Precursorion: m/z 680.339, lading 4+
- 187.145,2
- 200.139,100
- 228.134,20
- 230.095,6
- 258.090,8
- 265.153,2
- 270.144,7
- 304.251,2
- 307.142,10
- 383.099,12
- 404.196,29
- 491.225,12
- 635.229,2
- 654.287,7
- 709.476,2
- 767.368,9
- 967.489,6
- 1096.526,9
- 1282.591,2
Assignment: NIVSTIDHYKQHWETVLYSPC[+57.0215]K
Assignment confidence: 90%
Calculated monoisotopic mass: 2717.3272 Da | Bonds covered: 9 of 21 | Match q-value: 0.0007 | Protein: SLPTX11 (A0A646QDL6) | Order not fixed by the main ion series: N1-I2, V3-H12, T15-V16, C21-K22
Interpreted peaks: 200.139 a2, 228.134 b2, 230.095 internal PC[+57.0215]-CO, 258.090 internal PC[+57.0215], 307.142 y2, 404.196 y3, 491.225 y4, 654.287 y5, 767.368 y6, 967.489 y8, 1096.526 y9, 1282.591 y10

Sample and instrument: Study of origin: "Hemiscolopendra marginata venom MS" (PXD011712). Organism: Hemiscolopendra marginata. Sample details: material: whole venom; treatment: spiked with E. coli protein standards. Proteins were digested with trypsin. Instrument for these spectra: Q Exactive.